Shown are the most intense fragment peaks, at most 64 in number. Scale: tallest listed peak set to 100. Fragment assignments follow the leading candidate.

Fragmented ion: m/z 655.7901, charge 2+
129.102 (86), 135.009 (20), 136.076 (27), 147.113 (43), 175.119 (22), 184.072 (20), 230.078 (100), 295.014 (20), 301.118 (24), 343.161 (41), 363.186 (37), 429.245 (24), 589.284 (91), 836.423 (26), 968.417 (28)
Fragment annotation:
* 147.113 = y1
* 363.186 = y3
* 589.284 = y5
* 968.417 = y8
* 230.078 = b2
* 343.161 = b3
* 129.102 = y1-H2O
* 136.076 = Imm-Y
Sequences that fit:
1. NDIYTDPESEK (confident)
Modified residues: none
Calculated mass: 1309.5674 Da
Intensity explained: 74%
Bond coverage: 5 of 10
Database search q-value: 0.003
Order taken from the database: N1-D2, Y4-D6, P7-E8, S9-E10

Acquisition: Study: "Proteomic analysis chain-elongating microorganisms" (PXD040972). Sample conditions: organism: Clostridium kluyveri-dominated enrichment culture; material: cell pellet; medium: mineral medium. Peptides were produced with trypsin as the protease. The spectra come from Q Exactive, and fragmentation was by HCD.